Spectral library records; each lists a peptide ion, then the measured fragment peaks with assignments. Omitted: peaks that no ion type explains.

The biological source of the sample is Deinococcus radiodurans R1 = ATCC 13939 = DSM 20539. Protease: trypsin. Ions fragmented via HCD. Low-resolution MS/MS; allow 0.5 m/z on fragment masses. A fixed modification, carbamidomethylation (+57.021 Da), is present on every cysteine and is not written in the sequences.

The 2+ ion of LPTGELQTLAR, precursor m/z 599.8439
mz:175.15 int:25 y1
mz:183.24 int:25 a2
mz:211.19 int:32 b2
mz:246.28 int:20 y2
mz:284.19 int:23 a3
mz:460.24 int:40 y4
mz:543.41 int:64 y10++
mz:588.35 int:54 y5
mz:701.53 int:37 y6
mz:887.65 int:66 y8
mz:988.68 int:100 y9
mz:989.70 int:22 y9 M+1
mz:1085.77 int:19 y10
Posterior probability: 99%

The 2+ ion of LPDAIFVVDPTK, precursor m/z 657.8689
mz:147.22 int:15 y1
mz:183.24 int:16 a2
mz:211.25 int:9 b2
mz:248.25 int:11 y2
mz:326.24 int:18 b3
mz:345.34 int:98 y3
mz:369.28 int:34 a4
mz:397.24 int:53 b4
mz:460.35 int:25 y4
mz:461.30 int:5 y4 M+1
mz:482.43 int:23 a5
mz:510.45 int:16 b5
mz:559.45 int:23 y5
mz:601.48 int:38 y11++
mz:629.55 int:5 a6
mz:756.48 int:5 b7
mz:805.58 int:100 y7
mz:806.58 int:22 y7 M+1
mz:918.70 int:31 y8
mz:919.72 int:8 y8 M+1
mz:970.77 int:8 b9
mz:989.75 int:26 y9
mz:990.81 int:7 y9 M+1
mz:1104.81 int:41 y10
mz:1105.79 int:15 y10 M+1
mz:1201.94 int:17 y11
mz:1202.87 int:7 y11 M+1
Posterior probability: 99%

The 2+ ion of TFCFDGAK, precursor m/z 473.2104
mz:120.17 int:23 imm F
mz:129.16 int:12 y1-H2O
mz:147.16 int:9 y1
mz:218.28 int:8 y2
mz:221.20 int:100 a2
mz:249.19 int:11 b2
mz:275.25 int:25 y3
mz:349.23 int:4 y6++
mz:390.31 int:12 y4
mz:423.08 int:8 y7++
mz:537.40 int:17 y5
mz:680.41 int:4 y6-NH3
mz:697.45 int:67 y6
mz:698.44 int:9 y6 M+1
mz:844.53 int:8 y7
Posterior probability: 99%